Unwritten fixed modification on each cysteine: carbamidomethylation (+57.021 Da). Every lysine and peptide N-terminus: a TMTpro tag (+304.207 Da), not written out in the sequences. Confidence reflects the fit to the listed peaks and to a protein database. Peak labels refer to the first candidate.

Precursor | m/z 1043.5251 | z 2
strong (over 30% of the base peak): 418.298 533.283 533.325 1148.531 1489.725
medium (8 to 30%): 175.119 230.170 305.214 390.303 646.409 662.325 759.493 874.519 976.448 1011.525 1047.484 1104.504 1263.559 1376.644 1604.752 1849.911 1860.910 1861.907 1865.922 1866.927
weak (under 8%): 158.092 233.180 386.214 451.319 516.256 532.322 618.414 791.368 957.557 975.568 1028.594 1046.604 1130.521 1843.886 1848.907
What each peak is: 175.119 = y1 +R, 418.298 = b1 +L, 533.325 = b2 +D, 646.409 = b3 +I, 759.493 = b4 +L, 874.519 = b5 +D, 975.568 = b6 +T, 1046.604 = b7 +A, 158.092 = y1-NH3, 386.214 = y4-CH4SO, 533.283 = y5-CH4SO, 662.325 = y6-CH4SO, 791.368 = y7-CH4SO, 976.448 = y9-CH4SO, 1047.484 = y10-CH4SO, 1148.531 = y11-CH4SO, 1263.559 = y12-CH4SO, 1376.644 = y13-CH4SO, 1489.725 = y14-CH4SO, 1604.752 = y15-CH4SO, 957.557 = b6-H2O, 1028.594 = b7-H2O, 390.303 = a1, 618.414 = a3, 1011.525 = precursor-CH4SO(2+), 305.214 = cleaved tag
Likeliest peptide: LDILDTAGQEEFGAM(ox)R
Match confidence: firm, 99%
Competing matches: none close
PTMs: oxidation on M15 | Matched intensity: 80% | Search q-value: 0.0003 | Order not fixed by the main ion series: G8-M15

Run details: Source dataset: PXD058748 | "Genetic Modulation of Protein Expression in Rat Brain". Species of origin: Rattus norvegicus. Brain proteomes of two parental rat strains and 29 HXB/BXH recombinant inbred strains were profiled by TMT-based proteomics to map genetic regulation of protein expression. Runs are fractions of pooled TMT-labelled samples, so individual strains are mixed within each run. Sample conditions: material: whole brain. Enzyme: trypsin. Fragmentation: HCD; instrument: Orbitrap Fusion.